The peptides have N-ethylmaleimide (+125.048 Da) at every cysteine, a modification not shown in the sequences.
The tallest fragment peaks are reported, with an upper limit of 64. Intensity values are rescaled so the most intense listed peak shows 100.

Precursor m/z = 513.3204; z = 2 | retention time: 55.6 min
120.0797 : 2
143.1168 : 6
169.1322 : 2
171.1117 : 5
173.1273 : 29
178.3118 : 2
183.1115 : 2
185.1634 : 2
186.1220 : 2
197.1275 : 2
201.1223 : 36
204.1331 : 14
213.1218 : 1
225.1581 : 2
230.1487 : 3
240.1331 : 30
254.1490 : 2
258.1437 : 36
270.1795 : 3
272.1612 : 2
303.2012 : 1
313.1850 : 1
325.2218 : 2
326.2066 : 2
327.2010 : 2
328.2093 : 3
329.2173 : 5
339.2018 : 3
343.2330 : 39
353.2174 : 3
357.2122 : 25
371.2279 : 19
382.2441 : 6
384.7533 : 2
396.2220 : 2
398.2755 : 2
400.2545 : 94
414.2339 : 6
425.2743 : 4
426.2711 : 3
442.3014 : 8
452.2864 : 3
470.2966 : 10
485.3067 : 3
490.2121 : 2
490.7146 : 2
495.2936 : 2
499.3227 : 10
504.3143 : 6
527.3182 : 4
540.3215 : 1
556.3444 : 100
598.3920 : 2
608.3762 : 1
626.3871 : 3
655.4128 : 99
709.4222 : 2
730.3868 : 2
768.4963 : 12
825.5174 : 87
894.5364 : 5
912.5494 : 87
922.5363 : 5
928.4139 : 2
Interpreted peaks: y2 204.1331, y3 303.2012, y4 400.2545, y5 499.3227, y6 556.3444, y7 655.4128, y7^2+ 328.2093, y8 768.4963, y8^2+ 384.7533, y9 825.5174, y10 912.5494, b2 201.1223, b3 258.1437, b4 371.2279, b5 470.2966, b6 527.3182, b7 626.3871, y2-18 186.1220, y4-18 382.2441, y10-18 894.5364, b2-18 183.1115, b3-18 240.1331, b4-18 353.2174, b5-18 452.2864, b7-18 608.3762, a2 173.1273, a3 230.1487, a4 343.2330, a5 442.3014, a7 598.3920, precursor-18^2+ 504.3143, GL-28 internal 143.1168, VP-28 internal 169.1322, GL internal 171.1117, VP internal 197.1275, GVP internal 254.1490, GLV internal 270.1795, GLVG internal 327.2010, SGLV internal 357.2122
Matches:
1. ISGLVGVPVGK (prob. 99%)
Mods: none | Molecular formula: C47H84N12O13 | Monoisotopic mass: 1024.6281 Da | Precursor mass error: -1.8 ppm | Matched intensity: 93% | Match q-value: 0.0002 | Neutral mass: 1024.626 Da | Order not fixed by the main ion series: G10-K11

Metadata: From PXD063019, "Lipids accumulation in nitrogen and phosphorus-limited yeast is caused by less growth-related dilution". Species listed for the study: Yarrowia lipolytica and Rhodotorula toruloides. Sample conditions: strain: IFO0880; material: cells; method: label-free data-dependent acquisition, Orbitrap Fusion Lumos. Digestion: trypsin. Fragmentation used: HCD.